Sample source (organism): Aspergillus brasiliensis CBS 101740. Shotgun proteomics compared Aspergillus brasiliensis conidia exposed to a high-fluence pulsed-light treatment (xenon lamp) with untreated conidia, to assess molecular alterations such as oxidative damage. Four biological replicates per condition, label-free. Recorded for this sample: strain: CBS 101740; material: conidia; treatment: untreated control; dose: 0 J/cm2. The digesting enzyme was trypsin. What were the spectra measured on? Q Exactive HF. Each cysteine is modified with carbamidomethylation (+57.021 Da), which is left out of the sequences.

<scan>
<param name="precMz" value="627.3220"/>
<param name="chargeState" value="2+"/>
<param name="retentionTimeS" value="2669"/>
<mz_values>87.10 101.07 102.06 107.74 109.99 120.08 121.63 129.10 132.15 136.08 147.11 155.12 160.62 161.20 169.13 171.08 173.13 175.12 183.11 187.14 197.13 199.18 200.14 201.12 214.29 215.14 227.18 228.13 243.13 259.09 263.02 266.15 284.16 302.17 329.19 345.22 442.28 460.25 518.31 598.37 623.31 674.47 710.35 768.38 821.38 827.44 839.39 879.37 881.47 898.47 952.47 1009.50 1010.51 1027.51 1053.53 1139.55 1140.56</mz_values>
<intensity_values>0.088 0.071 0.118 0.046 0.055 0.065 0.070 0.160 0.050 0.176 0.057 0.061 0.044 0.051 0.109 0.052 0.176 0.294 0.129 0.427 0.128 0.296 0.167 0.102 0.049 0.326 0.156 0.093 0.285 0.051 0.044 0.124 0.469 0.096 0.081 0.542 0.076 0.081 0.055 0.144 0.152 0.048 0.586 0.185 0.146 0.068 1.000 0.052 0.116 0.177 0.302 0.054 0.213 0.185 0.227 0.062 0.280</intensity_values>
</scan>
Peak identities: 839.39 -> y7; 710.35 -> y6; 345.22 -> y3; 284.16 -> b3-H2O; 187.14 -> TI-CO internal; 215.14 -> TI internal; 952.47 -> y8; 175.12 -> y1; 243.13 -> IE internal; 1140.56 -> y10; 1053.53 -> y9; 173.13 -> a2; 136.08 -> Imm-Y; 623.31 -> y5; 821.38 -> y7-H2O; 183.11 -> b2-H2O; 197.13 -> TI-H2O internal; 102.06 -> Imm-E; 201.12 -> b2; 302.17 -> b3; 460.25 -> y4
ID: LSTIESYDGLR
Estimated confidence: 99%
Modified residues: none | Elemental formula: C54H88N14O20 | Calculated monoisotopic mass: 1252.6299 Da | Precursor mass error: -0.4 ppm | Share of listed intensity explained: 63% | Order not fixed by the main ion series: G9-L10